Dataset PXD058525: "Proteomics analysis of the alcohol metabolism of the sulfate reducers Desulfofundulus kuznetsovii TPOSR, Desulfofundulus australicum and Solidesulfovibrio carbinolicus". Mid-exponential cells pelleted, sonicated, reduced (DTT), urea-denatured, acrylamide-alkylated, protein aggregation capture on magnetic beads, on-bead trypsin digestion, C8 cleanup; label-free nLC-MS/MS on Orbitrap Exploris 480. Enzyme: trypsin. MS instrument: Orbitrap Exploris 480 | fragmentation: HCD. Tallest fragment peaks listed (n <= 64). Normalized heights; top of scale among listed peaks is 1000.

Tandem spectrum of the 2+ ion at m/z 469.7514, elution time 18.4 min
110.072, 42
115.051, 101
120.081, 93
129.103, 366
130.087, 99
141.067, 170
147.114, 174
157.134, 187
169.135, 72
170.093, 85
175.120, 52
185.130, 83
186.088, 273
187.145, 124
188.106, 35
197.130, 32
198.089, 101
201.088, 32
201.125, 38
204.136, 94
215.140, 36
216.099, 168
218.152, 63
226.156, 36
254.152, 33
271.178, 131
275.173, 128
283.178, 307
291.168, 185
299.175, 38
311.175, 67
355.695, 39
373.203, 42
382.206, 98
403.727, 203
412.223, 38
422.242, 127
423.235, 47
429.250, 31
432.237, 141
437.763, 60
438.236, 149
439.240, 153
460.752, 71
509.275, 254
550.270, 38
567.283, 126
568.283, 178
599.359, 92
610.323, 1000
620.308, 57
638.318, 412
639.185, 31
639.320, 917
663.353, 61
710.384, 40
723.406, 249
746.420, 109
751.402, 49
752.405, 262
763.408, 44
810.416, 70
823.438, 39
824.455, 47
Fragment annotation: 610.32 y(6); 129.10 y(1)-H2O; 509.28 y(5); 723.41 y(7); 403.73 y(8)-H2O²⁺; 147.11 y(1); 216.10 b(3); 432.24 y(9)-H2O²⁺; 275.17 y(3); 422.24 y(4); 115.05 b(2); 198.09 b(3)-H2O; 130.09 y(1)-NH3; 120.08 imm F; 460.75 p-H2O²⁺; 311.18 b(4)-H2O; 218.15 y(2); 824.46 y(8); 412.22 b(5)-H2O; 201.13 y(2)-NH3; 188.11 a(3)
Assignment: GGTLTSFGAK (confidence 99%)
Modifications: none
Elemental formula: C41H67N11O14
Precursor error: +1.4 ppm
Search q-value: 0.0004
Protein match: Electron transfer flavoprotein-ubiquinone oxidoreductase (C3Y92_01770, A0A4P6HHS5)
Residues: 332-341
Order taken from the database: none
Further peaks fit a co-eluting peptide: GGAIAEFSGK, 2+, precursor 468.75. Ions: 186.09 b(3); 204.14 y(2); 291.17 y(3); 299.18 b(4); 438.24 y(4); 567.28 y(5); 638.32 y(6); 751.40 y(7)